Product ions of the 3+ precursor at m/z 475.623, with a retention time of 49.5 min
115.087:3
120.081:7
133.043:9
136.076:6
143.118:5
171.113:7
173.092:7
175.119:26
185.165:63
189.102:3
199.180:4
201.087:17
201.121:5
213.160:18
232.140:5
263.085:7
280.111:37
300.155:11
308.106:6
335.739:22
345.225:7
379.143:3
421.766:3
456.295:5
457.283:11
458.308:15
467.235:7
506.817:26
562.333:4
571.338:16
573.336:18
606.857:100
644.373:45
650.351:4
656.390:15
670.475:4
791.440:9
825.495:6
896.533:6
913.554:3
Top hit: LVAEVAGDILLRR
Conf.: 99%
Modified residues: none | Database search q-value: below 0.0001 | From protein: Fatty acyl coA reductase (FRAAL3759, Q0RJB0) | Taxon: Frankia alni | Observed mass: 1423.847 Da | Order taken from the database: G7-D8, I9-R12
Peak assignments:
115.087:3 "unassigned"
120.081:7 "unassigned"
133.043:9 "unassigned"
136.076:6 "unassigned"
143.118:5 "VA-CO internal"
171.113:7 "VA internal"
173.092:7 "AE-CO internal"
175.119:26 "y1"
185.165:63 "a2"
189.102:3 "unassigned"
199.180:4 "unassigned"
201.087:17 "AE internal"
201.121:5 "unassigned"
213.160:18 "b2"
232.140:5 "unassigned"
263.085:7 "unassigned"
280.111:37 "unassigned"
300.155:11 "VAE internal"
308.106:6 "unassigned"
335.739:22 "y5++"
345.225:7 "unassigned"
379.143:3 "unassigned"
421.766:3 "y7++"
456.295:5 "unassigned"
457.283:11 "y8++"
458.308:15 "unassigned"
467.235:7 "unassigned"
506.817:26 "y9++"
562.333:4 "y10-H2O++"
571.338:16 "y10++"
573.336:18 "unassigned"
606.857:100 "y11++"
644.373:45 "unassigned"
650.351:4 "unassigned"
656.390:15 "y12++"
670.475:4 "y5"
791.440:9 "unassigned"
825.495:6 "y7-NH3"
896.533:6 "y8-NH3"
913.554:3 "y8"

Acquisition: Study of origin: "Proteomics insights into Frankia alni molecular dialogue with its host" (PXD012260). The sample was taken from Frankia alni ACN14a. Experimental condition: strain: ACN14a. Digestion: trypsin. Instrument = Q Exactive.